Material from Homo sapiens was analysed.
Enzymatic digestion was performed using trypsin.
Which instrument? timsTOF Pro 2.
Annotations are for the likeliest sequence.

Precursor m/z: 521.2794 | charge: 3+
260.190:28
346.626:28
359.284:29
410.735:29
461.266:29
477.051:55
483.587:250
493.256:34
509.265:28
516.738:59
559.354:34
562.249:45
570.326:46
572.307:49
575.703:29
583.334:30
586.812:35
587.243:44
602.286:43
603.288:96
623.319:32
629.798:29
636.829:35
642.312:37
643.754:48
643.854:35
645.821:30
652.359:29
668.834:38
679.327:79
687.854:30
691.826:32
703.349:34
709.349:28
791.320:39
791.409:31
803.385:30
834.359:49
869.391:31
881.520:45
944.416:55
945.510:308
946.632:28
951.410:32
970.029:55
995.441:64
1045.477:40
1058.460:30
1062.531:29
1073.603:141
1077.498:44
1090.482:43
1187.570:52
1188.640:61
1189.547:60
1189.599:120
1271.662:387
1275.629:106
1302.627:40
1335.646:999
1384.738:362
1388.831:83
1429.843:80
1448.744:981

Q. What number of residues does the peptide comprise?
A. 13 residues long.

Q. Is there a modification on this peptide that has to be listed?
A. Yes. On the peptide: oxidation on M3 and oxidation on M8.

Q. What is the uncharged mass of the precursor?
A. 1560.816 Da, the result of (m/z minus 1.00728) times 3.

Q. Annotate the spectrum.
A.
- y8, 945.510
- y9, 1073.603
- y10, 1188.640
- y11, 1335.646
- y12, 1448.744
- y12(3+), 483.587
- b10(2+), 602.286
- b11, 1302.627
- y11-64, 1271.662
- y12-64, 1384.738
- internal PEM[+15.9949]NV, 587.243

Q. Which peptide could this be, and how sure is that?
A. ILM[+15.9949]DKPEM[+15.9949]NVVLK - 0.99